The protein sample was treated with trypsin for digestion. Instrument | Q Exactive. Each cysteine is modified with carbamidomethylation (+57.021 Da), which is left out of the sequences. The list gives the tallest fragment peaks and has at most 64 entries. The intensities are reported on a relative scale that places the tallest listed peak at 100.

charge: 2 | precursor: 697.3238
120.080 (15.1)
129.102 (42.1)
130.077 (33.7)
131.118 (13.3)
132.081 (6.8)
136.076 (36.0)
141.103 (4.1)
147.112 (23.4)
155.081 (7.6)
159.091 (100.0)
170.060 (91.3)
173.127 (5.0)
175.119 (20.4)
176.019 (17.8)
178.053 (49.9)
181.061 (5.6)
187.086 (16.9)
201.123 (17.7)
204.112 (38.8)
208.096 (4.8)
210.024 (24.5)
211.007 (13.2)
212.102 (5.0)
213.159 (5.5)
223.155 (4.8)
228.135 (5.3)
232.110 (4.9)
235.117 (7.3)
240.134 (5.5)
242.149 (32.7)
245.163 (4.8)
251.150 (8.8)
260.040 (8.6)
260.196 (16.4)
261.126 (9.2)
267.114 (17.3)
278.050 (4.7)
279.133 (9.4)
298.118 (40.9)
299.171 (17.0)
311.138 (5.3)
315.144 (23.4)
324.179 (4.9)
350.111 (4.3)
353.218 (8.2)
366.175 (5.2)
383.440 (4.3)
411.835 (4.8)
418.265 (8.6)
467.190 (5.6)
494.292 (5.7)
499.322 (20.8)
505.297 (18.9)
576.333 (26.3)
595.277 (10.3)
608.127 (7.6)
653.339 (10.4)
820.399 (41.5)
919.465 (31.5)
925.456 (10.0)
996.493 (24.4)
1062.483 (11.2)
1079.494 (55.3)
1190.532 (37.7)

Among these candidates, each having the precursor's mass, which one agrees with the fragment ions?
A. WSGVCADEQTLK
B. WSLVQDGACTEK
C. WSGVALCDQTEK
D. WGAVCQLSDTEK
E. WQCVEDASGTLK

E

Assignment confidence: confident
Ions assigned: {"147.112": "y1 +K", "260.196": "y2 +L", "418.265": "y4 +GT", "505.297": "y5 +S", "576.333": "y6 +A", "820.399": "y8 +ED", "919.465": "y9 +V", "1079.494": "y10 +C", "315.144": "b2 +WQ", "129.102": "y1-H2O", "1062.483": "y10-NH3", "1190.532": "y11-NH3", "595.277": "y11-H2O++", "298.118": "b2-NH3", "159.091": "immonium W"}